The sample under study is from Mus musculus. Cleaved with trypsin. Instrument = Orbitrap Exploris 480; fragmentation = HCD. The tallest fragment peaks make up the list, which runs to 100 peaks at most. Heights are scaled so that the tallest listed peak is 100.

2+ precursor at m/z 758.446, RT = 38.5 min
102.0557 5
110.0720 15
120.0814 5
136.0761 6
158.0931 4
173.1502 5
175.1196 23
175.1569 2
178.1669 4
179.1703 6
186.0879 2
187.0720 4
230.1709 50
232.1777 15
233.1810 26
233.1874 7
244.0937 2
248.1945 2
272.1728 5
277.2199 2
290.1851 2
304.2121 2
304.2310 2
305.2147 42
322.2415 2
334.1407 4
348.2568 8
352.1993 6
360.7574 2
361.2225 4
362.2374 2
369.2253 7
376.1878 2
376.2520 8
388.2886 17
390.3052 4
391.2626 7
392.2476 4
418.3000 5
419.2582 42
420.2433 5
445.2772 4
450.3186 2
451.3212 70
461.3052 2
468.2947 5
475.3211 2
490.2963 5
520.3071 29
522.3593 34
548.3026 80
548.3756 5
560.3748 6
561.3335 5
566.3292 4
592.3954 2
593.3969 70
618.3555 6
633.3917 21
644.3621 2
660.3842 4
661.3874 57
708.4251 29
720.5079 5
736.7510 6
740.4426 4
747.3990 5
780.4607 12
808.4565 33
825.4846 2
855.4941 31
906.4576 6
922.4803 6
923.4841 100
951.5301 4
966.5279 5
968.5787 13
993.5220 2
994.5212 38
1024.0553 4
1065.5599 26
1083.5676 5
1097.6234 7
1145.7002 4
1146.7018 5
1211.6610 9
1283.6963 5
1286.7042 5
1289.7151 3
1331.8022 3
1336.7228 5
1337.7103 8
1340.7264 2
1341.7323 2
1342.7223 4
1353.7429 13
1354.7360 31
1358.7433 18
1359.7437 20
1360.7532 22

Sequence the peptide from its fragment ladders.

Converting the precursor at m/z 758.446 (2+) to neutral mass gives 1514.877 Da.

y-ion ladder, read starting at the C-terminus, from H2O plus a proton (19.018):
y1 451.3212: +432.3034 = K(+304.21)
y2 522.3593: +71.0381 = A
y3 593.3969: +71.0376 = A
y4 708.4251: +115.0282 = D
y5 855.4941: +147.0690 = F
y6 968.5787: +113.0846 = L/I
y7 1097.6234: +129.0447 = E
Remaining mass between the last y ion and MH+: 418.26 = N with the terminal +304.21

The b ladder begins at 1.007 (a proton) and is read from the N-terminus:
b1 419.2582: +418.2509 = N with the terminal +304.21
b2 548.3026: +129.0444 = E
b3 661.3874: +113.0848 = L/I
b4 808.4565: +147.0691 = F
b5 923.4841: +115.0276 = D
b6 994.5212: +71.0371 = A
b7 1065.5599: +71.0387 = A
Whole peptide (MH+, less water) minus the last b ion: 432.31 = K(+304.21)

We match the spectrum to [+304.2071]-NELFDAAK[+304.2071], calculated mass 1514.859 Da. The ladders do not distinguish L from I.

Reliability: 0.90
Fragment ions: 102.0557: immonium E, 120.0814: immonium F, 187.0720: int(DA), 305.2147: tag ion, 334.1407: int(FDA), 376.1878: int(LFD), 391.2626: a1, 419.2582: b1, 451.3212: y1, 520.3071: a2, 522.3593: y2, 548.3026: b2, 593.3969: y3, 633.3917: a3, 644.3621: b3-NH3, 661.3874: b3, 708.4251: y4, 780.4607: a4, 808.4565: b4, 855.4941: y5, 906.4576: b5-NH3, 923.4841: b5, 966.5279: a6, 968.5787: y6, 994.5212: b6, 1065.5599: b7, 1097.6234: y7